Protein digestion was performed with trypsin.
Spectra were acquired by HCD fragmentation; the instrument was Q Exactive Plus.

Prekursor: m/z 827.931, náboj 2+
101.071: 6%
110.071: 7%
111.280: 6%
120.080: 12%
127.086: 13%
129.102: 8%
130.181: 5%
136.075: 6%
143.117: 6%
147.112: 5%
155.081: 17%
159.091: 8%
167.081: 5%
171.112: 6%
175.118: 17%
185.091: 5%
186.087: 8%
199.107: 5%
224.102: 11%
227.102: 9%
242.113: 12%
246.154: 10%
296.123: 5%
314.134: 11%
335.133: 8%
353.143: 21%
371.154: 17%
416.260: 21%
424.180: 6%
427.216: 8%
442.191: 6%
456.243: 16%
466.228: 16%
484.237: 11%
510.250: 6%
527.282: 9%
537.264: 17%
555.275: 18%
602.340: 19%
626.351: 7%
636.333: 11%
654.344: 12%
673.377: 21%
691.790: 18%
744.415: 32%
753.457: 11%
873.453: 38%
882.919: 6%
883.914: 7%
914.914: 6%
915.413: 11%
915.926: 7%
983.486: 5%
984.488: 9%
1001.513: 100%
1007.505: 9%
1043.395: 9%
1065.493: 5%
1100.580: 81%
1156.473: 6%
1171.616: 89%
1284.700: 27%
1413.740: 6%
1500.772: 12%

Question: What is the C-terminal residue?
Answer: Arginine (R).

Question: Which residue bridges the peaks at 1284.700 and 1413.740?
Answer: Spacing 129.040 -> glutamate (E), residue mass 129.043.

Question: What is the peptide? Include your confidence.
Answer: GPSELAVQEAAWGLAR, probability 99%

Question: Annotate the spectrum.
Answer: 1001.51: y9 | 1171.62: y11 | 1100.58: y10 | 873.45: y8 | 744.42: y7 | 1284.70: y12 | 673.38: y6 | 416.26: y4 | 353.14: b4-H2O | 602.34: y5 | 555.28: b6 | 537.26: b6-H2O | 371.15: b4 | 175.12: y1 | 155.08: b2 | 466.23: b5-H2O | 456.24: a5 | 127.09: a2 | 654.34: b7 | 242.11: b3 | 1500.77: y14 | 484.24: b5 | 636.33: b7-H2O | 314.13: internal-PSE | 224.10: b3-H2O | 246.15: y2 | 984.49: y9-NH3 | 527.28: a6 | 159.09: immonium W | 427.22: internal-PSEL | 626.35: a7 | 171.11: internal-AV | 1413.74: y13 | 101.07: immonium Q | 143.12: internal-AV-CO | 167.08: internal-PS-H2O | 296.12: internal-PSE-H2O | 185.09: internal-PS

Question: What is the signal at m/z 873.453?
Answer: The peak at m/z 873.453 is assigned to y8, which represents the last 8 residues (EAAWGLAR), charge 1+.